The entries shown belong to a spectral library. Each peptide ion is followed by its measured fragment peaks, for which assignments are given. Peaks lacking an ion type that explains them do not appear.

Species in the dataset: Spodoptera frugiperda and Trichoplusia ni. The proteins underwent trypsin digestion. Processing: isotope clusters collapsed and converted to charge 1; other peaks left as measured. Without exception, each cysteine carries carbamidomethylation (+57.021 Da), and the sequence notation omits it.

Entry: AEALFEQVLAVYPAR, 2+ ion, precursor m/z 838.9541
120.081 ... 213 "immonium F"
136.076 ... 83 "immonium Y"
157.134 ... 68 "int(AL-CO)"
173.092 ... 121 "a2"
175.119 ... 224 "y1"
185.128 ... 84 "int(AL)"
201.087 ... 701 "b2"
233.165 ... 60 "int(LF-CO)"
261.160 ... 70 "int(LF)"
272.124 ... 999 "b3"
277.118 ... 139 "int(FE)"
314.171 ... 61 "int(EAL)"
326.180 ... 225 "y3-NH3"
332.196 ... 60 "int(ALF)"
343.208 ... 412 "y3"
357.213 ... 125 "a4"
385.208 ... 127 "b4"
405.177 ... 116 "int(FEQ)"
489.244 ... 104 "y4-NH3"
506.272 ... 540 "y4"
532.276 ... 42 "b5"
605.340 ... 233 "y5"
676.378 ... 465 "y6"
789.463 ... 608 "y7"
888.535 ... 314 "y8"
999.567 ... 65 "y9-NH3"
1016.588 ... 401 "y9"
1127.615 ... 66 "y10-H2O"
1145.630 ... 534 "y10"
1292.700 ... 561 "y11"
1405.784 ... 71 "y12"
Estimated probability: 0.99

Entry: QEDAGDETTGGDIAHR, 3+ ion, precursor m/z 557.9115
110.072 ... 282 "immonium H"
129.066 ... 92 "int(AG)"
158.092 ... 59 "y1-NH3"
159.077 ... 206 "int(TG)"
173.056 ... 148 "int(GD)"
175.119 ... 527 "y1"
185.092 ... 168 "int(TT-H2O)"
187.072 ... 109 "int(DA)"
203.103 ... 51 "int(TT)"
217.082 ... 51 "int(ED-CO)"
230.113 ... 107 "a2"
240.098 ... 91 "b2-H2O"
241.082 ... 336 "b2-NH3"
244.093 ... 112 "int(DAG)"
245.076 ... 122 "int(ED)"
258.109 ... 77 "b2"
295.152 ... 76 "y2-NH3"
302.098 ... 66 "int(GDE)"
312.178 ... 207 "y2"
331.124 ... 56 "int(TGGD)"
355.125 ... 97 "b3-H2O"
356.108 ... 412 "b3-NH3"
359.120 ... 63 "int(DAGD)"
383.215 ... 426 "y3"
426.161 ... 70 "b4-H2O"
427.146 ... 81 "b4-NH3"
483.183 ... 76 "b5-H2O"
496.299 ... 470 "y4"
598.209 ... 390 "b6-H2O"
611.327 ... 153 "y5"
616.216 ... 62 "b6"
668.347 ... 339 "y6"
725.369 ... 999 "y7"
727.251 ... 173 "b7-H2O"
745.264 ... 97 "b7"
808.408 ... 70 "y8-H2O"
826.417 ... 587 "y8"
927.464 ... 210 "y9"
1038.496 ... 65 "y10-H2O"
Estimated probability: 0.99